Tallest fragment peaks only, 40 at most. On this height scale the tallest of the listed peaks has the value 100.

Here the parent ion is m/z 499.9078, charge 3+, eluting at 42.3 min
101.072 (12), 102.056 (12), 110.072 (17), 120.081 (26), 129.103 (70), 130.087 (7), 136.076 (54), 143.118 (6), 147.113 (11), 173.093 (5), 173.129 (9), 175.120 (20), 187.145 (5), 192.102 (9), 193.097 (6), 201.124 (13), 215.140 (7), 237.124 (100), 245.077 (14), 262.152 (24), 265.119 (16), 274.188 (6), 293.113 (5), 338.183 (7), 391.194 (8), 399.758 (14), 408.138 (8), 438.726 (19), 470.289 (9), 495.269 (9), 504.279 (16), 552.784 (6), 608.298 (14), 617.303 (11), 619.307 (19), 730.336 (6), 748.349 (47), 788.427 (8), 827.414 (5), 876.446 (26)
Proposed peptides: {"TYEDIKEN(deam)LESR": "high, 99%"}
Mods: deamidation on N8; Chemical formula: C63H100N16O26; Error: +1.4 ppm; Protein match: 3-mercaptopyruvate sulfurtransferase (MPST, P25325); Species: Homo sapiens; Precursor neutral mass: 1496.702 Da; Order not fixed by the main ion series: T1-Y2
Marked peaks:
imm E 102.06
imm Y 136.08
y1 175.12
a2 237.12
int(ED) 245.08
y2 262.15
b2 265.12
int(YE) 293.11
y3 391.19
int(YED) 408.14
y7(2+) 438.73
y8(2+) 495.27
y4 504.28
y9(2+) 552.78
y10-H2O(2+) 608.30
y10(2+) 617.30
y5 619.31
y6-H2O 730.34
y6 748.35
y7 876.45

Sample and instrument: Derived from Homo sapiens. The sample: material: liver tissue; method: LC-MS/MS, Q Exactive HF. Enzyme: trypsin. Fragmentation used: HCD.